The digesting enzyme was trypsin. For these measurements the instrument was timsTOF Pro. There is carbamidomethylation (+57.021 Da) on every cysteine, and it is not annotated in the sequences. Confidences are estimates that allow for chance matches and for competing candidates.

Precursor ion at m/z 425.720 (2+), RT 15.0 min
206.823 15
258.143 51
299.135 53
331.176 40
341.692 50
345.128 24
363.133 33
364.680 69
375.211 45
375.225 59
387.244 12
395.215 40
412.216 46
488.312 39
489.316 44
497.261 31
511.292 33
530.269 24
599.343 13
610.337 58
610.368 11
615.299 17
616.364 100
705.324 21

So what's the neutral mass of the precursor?
Neutral mass = 2 × (m/z − 1.00728) = 849.425 Da.

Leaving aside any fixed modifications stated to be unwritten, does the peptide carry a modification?
Yes. Modification list: oxidation on M2.

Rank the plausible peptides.
SM(ox)QIVEK
Conf.: very strong

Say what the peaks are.
ion	m/z
y2-18	258.14
b3-64	299.14
b3-18	345.13
b3	363.13
y3	375.23
b4-64	412.22
y4	488.31
y5-17	599.34
y5	616.36

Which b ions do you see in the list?
b3.

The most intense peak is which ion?
For m/z 616.364, the assignment is y5: the last 5 residues (QIVEK), charge 1+.

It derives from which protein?
Trigger factor (tig, A0A290MI45), residues 2 to 8 (shared; other genes: 1).